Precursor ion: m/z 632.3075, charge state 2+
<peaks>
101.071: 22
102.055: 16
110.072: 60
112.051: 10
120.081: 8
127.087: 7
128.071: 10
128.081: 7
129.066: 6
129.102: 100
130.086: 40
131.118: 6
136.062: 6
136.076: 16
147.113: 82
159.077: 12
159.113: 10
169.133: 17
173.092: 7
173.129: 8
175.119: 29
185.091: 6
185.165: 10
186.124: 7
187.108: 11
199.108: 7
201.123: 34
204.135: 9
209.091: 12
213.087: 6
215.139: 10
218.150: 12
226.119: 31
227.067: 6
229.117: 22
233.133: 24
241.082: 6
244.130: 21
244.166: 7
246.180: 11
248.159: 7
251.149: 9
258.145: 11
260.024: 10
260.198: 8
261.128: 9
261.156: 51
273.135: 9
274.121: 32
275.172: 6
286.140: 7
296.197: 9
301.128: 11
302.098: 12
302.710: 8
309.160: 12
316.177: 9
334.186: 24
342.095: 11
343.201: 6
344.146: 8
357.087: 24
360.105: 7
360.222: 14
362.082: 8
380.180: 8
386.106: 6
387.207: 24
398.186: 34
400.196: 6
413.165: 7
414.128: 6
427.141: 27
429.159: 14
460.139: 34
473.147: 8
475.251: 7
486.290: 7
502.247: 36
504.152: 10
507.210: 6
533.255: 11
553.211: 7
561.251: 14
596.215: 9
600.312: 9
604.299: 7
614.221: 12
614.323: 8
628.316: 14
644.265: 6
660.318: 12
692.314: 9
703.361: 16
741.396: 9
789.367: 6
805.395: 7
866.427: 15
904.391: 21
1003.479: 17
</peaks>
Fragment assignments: 147.11 -> y1 | 261.16 -> y2 | 360.22 -> y3 | 475.25 -> y4 | 604.30 -> y5 | 703.36 -> y6 | 866.43 -> y7 | 1003.48 -> y8 | 502.25 -> y8^2 | 261.13 -> b2 | 398.19 -> b3 | 561.25 -> b4 | 660.32 -> b5 | 789.37 -> b6 | 904.39 -> b7 | 129.10 -> y1-H2O | 130.09 -> y1-NH3 | 244.13 -> y2-NH3 | 343.20 -> y3-NH3 | 334.19 -> b3-CH4SO | 380.18 -> b3-H2O | 233.13 -> a2 | 533.26 -> a4 | 344.15 -> int VED | 400.20 -> int HYV | 507.21 -> int YVED | 102.06 -> E immonium | 110.07 -> H immonium | 136.08 -> Y immonium
Matches:
- M[Oxidation]LHYVEDVNK	99%
Modified residues: oxidation on M1 | Chemical formula: C55H86N14O18S | Calculated monoisotopic mass: 1262.5965 Da | Bond coverage: 8 of 9 | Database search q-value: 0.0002 | Protein match: Eukaryotic translation initiation factor 3 subunit F (eif-3.F, Q18967) | Protein positions: 221-230

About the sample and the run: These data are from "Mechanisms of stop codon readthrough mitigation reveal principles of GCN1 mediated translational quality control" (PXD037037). Organisms in this study: Caenorhabditis elegans and Homo sapiens. Protein cleavage by trypsin. These are HCD spectra acquired on Q Exactive HF.